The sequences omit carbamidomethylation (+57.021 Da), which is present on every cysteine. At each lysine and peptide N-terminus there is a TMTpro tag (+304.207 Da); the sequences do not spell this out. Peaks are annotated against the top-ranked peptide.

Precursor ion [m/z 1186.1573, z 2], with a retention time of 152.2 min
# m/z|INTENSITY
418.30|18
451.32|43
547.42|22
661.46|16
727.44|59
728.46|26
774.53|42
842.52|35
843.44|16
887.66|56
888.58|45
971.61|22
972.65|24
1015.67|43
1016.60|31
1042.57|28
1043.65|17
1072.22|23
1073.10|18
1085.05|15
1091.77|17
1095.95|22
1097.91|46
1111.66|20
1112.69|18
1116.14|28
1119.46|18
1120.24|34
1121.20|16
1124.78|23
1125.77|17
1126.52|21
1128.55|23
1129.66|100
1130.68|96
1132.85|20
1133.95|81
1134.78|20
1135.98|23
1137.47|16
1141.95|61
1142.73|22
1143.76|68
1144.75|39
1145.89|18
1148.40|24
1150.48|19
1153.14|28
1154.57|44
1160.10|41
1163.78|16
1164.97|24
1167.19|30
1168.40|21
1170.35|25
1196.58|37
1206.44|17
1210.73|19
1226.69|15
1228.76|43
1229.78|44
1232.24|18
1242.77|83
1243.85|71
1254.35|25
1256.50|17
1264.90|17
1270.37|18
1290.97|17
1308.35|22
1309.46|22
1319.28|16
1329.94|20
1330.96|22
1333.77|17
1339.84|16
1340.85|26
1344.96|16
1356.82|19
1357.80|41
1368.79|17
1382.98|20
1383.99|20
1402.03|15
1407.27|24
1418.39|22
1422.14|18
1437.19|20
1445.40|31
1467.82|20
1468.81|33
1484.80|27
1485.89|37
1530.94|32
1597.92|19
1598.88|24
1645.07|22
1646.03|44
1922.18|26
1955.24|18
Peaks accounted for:
- y_1 +K, 451.32
- y_3 +FE, 727.44
- y_4 +D, 842.52
- y_5 +E, 971.61
- y_6 +A, 1042.57
- y_7 +S, 1129.66
- y_8 +V, 1228.76
- y_9 +Q, 1356.82
- y_10 +Q, 1484.80
- y_11 +L, 1597.92
- b_1 +L, 418.30
- b_2 +E, 547.42
- b_3 +N, 661.46
- b_4 +L, 774.53
- b_5 +L, 887.66
- b_6 +Q, 1015.67
- b_7 +Q, 1143.76
- b_8 +V, 1242.77
- b_9 +S, 1329.94
- b_12 +AED, 1645.07
- y_7-H2O, 1111.66
- y_8-H2O, 1210.73
- y_10-NH3, 1467.82
- y_3+i, 728.46
- y_4+i, 843.44
- b_6+i, 1016.60
- y_6+i, 1043.65
- y_7-H2O+i, 1112.69
- b_7+i, 1144.75
- b_8+i, 1243.85
Rank 1: LENLLQQVSAEDFEK (prob. 99%)
Mods: only the fixed ones | Chemical formula: C93[13C]14H173N21[15N]4O34 | Calculated monoisotopic mass: 2370.2928 Da | Precursor error: +3.1 ppm | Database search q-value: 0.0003 | Protein: Dedicator of cytokinesis protein 8 (DOCK8, Q8NF50) | Protein positions: 210-224 | Organism: Homo sapiens | Neutral mass: 2370.300 Da

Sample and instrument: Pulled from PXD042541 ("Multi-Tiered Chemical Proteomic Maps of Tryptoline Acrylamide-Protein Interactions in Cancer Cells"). Sample origin: Homo sapiens. Enzymatic digestion was performed using trypsin. Dissociation method: CID. Low-resolution MS/MS; allow 0.5 m/z on fragment masses.